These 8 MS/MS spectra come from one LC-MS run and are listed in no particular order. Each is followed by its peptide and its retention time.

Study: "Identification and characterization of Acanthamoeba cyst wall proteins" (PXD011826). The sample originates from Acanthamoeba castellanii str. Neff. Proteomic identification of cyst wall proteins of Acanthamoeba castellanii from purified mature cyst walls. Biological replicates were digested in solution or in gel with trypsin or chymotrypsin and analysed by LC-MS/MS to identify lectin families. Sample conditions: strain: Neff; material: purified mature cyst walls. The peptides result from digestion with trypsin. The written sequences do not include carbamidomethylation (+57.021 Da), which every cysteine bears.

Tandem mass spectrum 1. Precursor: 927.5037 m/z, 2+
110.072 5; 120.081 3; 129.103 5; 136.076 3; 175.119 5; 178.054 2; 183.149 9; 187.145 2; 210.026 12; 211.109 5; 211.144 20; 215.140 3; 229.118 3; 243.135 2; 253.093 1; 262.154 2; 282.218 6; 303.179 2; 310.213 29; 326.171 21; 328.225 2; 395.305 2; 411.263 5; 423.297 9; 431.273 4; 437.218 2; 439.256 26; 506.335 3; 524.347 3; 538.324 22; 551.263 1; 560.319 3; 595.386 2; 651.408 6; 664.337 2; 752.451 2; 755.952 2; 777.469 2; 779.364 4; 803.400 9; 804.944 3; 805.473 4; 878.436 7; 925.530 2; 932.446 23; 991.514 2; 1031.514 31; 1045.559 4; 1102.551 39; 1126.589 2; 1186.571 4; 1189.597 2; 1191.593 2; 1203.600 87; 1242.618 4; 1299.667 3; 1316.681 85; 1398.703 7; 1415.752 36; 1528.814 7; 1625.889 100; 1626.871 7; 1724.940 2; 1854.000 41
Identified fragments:
  175.119 y1
  183.149 int. PL-CO
  187.145 int. IT-CO
  211.109 b2-H2O
  211.144 int. PL
  215.140 int. IT
  229.118 b2
  303.179 y2
  310.213 int. VPL
  326.171 b3
  411.263 a4
  423.297 int. PLVI
  431.273 y3
  439.256 b4
  524.347 int. PLVIT
  538.324 b5
  560.319 y4
  595.386 int. PLVITA
  651.408 b6
  752.451 b7
  803.400 y6
  932.446 y7
  1031.514 y8
  1102.551 y9
  1186.571 y10-NH3
  1203.600 y10
  1299.667 y11-NH3
  1316.681 y11
  1415.752 y12
  1625.889 y14
  1854.000 prec
Candidate: [Acetyl]-SVPLVITAVENEEKQR (0.99)
Eluted at 36.2 min

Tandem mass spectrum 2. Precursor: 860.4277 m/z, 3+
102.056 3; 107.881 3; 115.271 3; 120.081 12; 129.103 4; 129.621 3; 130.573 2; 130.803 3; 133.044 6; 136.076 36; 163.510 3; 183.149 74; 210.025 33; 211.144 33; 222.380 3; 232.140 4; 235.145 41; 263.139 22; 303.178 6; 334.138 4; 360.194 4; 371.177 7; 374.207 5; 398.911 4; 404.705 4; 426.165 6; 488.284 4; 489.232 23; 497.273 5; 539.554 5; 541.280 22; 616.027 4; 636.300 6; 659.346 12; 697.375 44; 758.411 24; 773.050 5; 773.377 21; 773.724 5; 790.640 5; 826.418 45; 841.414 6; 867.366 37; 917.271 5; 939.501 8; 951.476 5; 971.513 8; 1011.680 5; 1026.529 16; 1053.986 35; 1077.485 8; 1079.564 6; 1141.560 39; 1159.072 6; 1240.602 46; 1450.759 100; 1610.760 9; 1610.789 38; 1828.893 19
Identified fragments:
  102.056 E immonium
  120.081 F immonium
  133.044 C(cam) immonium
  136.076 Y immonium
  183.149 int. PI-CO
  211.144 int. PI
  232.140 y2
  235.145 a2
  263.139 b2
  303.178 y3
  334.138 int. DFA
  360.194 b3
  371.177 int. CPI
  374.207 int. YPI
  404.705 y8-H2O²⁺
  426.165 int. YDF
  489.232 int. PIYD
  541.280 y5
  636.300 int. PIYDF
  697.375 y7
  773.050 y21³⁺
  826.418 y8
  841.414 y16²⁺
  939.501 y9
  951.476 b8-H2O
  1026.529 y10
  1053.986 y19²⁺
  1141.560 y11
  1159.072 y21²⁺
  1240.602 y22²⁺
  1450.759 y14
  1610.789 y15
  1828.893 y17
Candidate: VYPIYDFACPIVDSIEGVTHAGR (0.99)
Eluted at 42.5 min

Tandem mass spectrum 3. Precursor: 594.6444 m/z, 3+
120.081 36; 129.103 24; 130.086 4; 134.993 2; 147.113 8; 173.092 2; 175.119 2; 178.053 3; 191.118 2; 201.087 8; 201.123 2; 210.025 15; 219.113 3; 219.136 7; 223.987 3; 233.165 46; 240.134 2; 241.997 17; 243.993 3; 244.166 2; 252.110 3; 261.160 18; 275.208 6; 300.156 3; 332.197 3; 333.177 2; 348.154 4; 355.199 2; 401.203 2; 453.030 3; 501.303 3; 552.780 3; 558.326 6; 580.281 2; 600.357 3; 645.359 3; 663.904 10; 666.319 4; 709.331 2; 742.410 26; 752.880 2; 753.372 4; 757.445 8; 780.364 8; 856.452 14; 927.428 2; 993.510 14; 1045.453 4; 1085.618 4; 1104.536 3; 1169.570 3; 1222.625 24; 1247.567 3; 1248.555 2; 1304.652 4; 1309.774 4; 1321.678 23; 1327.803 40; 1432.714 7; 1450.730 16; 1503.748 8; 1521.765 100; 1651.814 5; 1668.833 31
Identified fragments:
  120.081 F immonium
  129.103 y1-H2O
  130.086 y1-NH3
  147.113 y1
  173.092 int. AE-CO
  191.118 int. FA-CO
  201.087 int. AE
  201.123 int. VT
  219.113 int. FA
  233.165 a2
  252.110 int. HN
  261.160 b2
  275.208 y2
  300.156 int. AEV
  332.197 b3
  348.154 int. FAE
  355.199 int. PEK
  401.203 int. AEVT
  501.303 y4
  552.780 y10-NH3²⁺
  558.326 y5
  645.359 y6
  742.410 y7
  752.880 y14-NH3²⁺
  856.452 y8
  993.510 y9
  1104.536 y10-NH3
  1222.625 y11
  1304.652 y12-NH3
  1321.678 y12
  1432.714 y13-H2O
  1450.730 y13
  1503.748 y14-H2O
  1521.765 y14
  1651.814 y15-NH3
  1668.833 y15
Candidate: LFAEVTQHNPSGPEKK (0.99)
Eluted at 18.1 min

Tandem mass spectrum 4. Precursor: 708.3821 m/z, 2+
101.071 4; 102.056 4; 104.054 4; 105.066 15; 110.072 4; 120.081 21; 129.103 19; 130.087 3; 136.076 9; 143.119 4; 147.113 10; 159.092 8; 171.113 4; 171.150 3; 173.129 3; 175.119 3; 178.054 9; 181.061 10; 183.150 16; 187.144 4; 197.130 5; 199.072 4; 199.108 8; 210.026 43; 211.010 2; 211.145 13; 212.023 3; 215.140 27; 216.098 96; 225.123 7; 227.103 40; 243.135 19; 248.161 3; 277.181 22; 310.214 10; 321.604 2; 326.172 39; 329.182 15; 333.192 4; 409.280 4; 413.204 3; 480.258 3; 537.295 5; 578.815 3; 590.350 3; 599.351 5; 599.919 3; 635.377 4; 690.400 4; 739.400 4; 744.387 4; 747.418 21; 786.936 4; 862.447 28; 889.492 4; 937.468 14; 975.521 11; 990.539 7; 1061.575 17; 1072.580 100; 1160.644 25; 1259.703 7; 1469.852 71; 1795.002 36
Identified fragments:
  102.056 a1
  120.081 F immonium
  129.103 y1-H2O
  130.087 y1-NH3
  147.113 y1
  159.092 W immonium
  215.140 a2
  225.123 b2-H2O
  243.135 b2
  326.172 b3-H2O
  333.192 y2
  480.258 y3
  578.815 y10-NH3²⁺
  690.400 y5
  747.418 y6
  862.447 y7
  975.521 y8
  1072.580 y9
Candidate: ELTPLDGPLFWK (0.99)
Eluted at 37.2 min

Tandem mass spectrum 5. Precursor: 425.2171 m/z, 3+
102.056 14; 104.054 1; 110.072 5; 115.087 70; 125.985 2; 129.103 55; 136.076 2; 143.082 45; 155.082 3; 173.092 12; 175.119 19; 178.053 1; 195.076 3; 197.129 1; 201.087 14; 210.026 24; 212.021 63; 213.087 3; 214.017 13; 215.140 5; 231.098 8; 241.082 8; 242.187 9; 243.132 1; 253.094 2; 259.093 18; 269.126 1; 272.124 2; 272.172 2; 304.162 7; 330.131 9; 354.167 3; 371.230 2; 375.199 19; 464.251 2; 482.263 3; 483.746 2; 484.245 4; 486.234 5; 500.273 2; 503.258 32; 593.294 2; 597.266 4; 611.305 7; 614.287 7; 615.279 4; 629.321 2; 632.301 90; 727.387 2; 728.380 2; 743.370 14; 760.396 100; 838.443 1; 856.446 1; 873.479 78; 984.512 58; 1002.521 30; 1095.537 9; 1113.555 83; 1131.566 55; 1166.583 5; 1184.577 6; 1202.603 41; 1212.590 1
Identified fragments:
  102.056 E immonium
  115.087 a2
  143.082 b2
  173.092 int. AE-CO
  175.119 y1
  201.087 int. AE
  215.140 int. EL-CO
  231.098 int. EE-CO
  241.082 int. EE-H2O
  242.187 int. LK
  243.132 int. EL
  259.093 int. EE
  272.124 b3
  304.162 y2
  330.131 int. AEE
  371.230 int. ELK
  375.199 y3
  486.234 y4-NH3
  500.273 int. EELK
  503.258 y4
  593.294 y10-NH3²⁺
  614.287 y5-H2O
  615.279 y5-NH3
  632.301 y5
  743.370 y6-NH3
  760.396 y6
  856.446 y7-NH3
  873.479 y7
  984.512 y8-H2O
  1002.521 y8
  1113.555 y9-H2O
  1131.566 y9
  1202.603 y10
Candidate: AAEELKEQAER (0.99)
Eluted at 14.0 min

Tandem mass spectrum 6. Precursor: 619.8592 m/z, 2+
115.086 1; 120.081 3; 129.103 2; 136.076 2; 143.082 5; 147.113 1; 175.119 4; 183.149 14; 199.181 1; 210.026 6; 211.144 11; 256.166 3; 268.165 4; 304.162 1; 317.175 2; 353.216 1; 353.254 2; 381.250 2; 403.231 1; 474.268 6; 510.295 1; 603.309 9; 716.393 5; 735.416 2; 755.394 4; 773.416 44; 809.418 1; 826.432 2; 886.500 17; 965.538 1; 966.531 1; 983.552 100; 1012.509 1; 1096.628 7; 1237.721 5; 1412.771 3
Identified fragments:
  115.086 a2
  143.082 b2
  175.119 y1
  183.149 int. LP-CO
  211.144 int. LP
  256.166 b3
  268.165 int. PLG
  304.162 y2
  353.216 b4
  381.250 int. LPLG
  403.231 y3
  474.268 y4
  510.295 int. PLGLE
  603.309 y5
  716.393 y6
  773.416 y7
  886.500 y8
  965.538 y9-H2O
  966.531 y9-NH3
  983.552 y9
  1096.628 y10
Candidate: AALPLGLEAVER (0.99)
Eluted at 30.1 min

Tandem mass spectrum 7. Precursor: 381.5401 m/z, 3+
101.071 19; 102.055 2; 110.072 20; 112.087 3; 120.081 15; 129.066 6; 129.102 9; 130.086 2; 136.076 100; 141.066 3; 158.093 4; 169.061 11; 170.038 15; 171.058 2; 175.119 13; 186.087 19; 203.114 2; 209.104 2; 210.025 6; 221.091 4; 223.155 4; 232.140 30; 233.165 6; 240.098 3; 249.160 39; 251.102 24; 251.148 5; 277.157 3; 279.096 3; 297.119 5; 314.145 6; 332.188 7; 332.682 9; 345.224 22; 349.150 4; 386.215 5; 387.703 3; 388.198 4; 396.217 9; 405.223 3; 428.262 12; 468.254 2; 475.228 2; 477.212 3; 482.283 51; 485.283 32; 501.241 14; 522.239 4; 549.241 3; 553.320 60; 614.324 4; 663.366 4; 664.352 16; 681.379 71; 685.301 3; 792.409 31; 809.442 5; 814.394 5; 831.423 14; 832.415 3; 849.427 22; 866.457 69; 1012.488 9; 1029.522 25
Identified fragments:
  101.071 Q immonium
  110.072 H immonium
  112.087 R-NH3 immonium
  136.076 Y immonium
  158.093 y1-NH3
  175.119 y1
  186.087 int. GQ
  209.104 int. AH
  221.091 int. YG
  223.155 int. HI-CO
  232.140 y2
  249.160 a2
  251.148 int. HI
  277.157 b2
  314.145 int. GQQ
  332.682 y6-NH3²⁺
  345.224 y3
  349.150 int. YGQ
  405.223 y7²⁺
  477.212 int. YGQQ
  482.283 y4
  553.320 y5
  664.352 y6-NH3
  681.379 y6
  792.409 y7-NH3
  809.442 y7
  849.427 y8-NH3
  866.457 y8
  1012.488 y9-NH3
  1029.522 y9
Candidate: LYGQQAHIGR (0.99)
Eluted at 15.9 min

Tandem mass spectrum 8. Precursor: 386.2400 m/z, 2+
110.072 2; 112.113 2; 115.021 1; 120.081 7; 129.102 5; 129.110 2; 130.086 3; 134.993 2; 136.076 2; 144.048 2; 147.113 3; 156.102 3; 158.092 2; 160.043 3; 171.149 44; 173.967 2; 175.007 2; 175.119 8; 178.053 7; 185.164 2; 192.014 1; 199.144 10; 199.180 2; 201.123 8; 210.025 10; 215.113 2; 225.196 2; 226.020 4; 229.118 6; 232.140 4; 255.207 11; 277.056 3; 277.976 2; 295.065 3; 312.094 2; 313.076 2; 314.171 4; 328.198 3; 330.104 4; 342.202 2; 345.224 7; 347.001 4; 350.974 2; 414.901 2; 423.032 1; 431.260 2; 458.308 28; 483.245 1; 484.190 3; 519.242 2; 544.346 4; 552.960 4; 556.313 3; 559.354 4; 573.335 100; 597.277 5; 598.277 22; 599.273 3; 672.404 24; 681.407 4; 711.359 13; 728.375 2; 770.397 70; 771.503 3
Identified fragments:
  158.092 y1-NH3
  171.149 a2
  175.119 y1
  199.144 b2
  201.123 int. DL-CO
  215.113 y2-NH3
  229.118 int. DL
  232.140 y2
  314.171 b3
  328.198 y3-NH3
  342.202 int. DLI
  345.224 y3
  458.308 y4
  556.313 y5-NH3
  573.335 y5
  672.404 y6
Candidate: VVDLIGR (0.98)
Eluted at 22.5 min